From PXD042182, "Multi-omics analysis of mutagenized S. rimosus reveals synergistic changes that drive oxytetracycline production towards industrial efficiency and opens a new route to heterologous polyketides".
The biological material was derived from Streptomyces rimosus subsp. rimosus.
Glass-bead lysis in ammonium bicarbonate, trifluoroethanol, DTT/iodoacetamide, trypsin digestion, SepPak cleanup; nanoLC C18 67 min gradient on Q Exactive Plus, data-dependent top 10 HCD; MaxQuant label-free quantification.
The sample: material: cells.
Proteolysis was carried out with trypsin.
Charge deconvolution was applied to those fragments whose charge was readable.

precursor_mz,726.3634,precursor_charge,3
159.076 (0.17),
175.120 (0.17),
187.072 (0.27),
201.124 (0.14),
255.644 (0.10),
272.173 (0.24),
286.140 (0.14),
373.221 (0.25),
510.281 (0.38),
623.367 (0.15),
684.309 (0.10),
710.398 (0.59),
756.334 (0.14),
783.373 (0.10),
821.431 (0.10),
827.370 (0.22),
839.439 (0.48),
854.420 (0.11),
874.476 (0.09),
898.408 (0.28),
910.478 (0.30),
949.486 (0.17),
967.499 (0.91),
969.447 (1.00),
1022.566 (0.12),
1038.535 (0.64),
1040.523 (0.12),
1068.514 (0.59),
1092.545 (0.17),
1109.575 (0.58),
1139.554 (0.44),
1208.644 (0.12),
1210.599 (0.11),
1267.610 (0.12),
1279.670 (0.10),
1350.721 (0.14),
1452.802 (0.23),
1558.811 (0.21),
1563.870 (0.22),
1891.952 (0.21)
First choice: DAVDAFHAAAVAAGAESLHTPR
Certainty: confident, 99%
Mods: none; Elemental formula: C94H145N29O31; Calculated monoisotopic mass: 2176.0661 Da; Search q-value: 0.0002; From protein: Glyoxalase-like domain protein (SRIMR7_06465, A0ABY3YUS9); Position in protein: 71-92; Taxon: Streptomyces rimosus; Measured neutral mass: 2176.068 Da; Stretches of unproven order: D1-A2, D4-F6
Explained peaks:
y1 175.120
y2 272.173
y3 373.221
y4 510.281
y4(2+) 255.644
y5 623.367
y6 710.398
y7 839.439
y8 910.478
y9 967.499
y10 1038.535
y11 1109.575
y12 1208.644
y13 1279.670
y14 1350.721
y16 1558.811
y19 1891.952
b2 187.072
b3 286.140
b7 756.334
b8 827.370
b9 898.408
b10 969.447
b11 1068.514
b12 1139.554
b13 1210.599
b14 1267.610
y7-H2O 821.431
y9-H2O 949.486
y11-NH3 1092.545
a2 159.076
a11 1040.523
int SL 201.124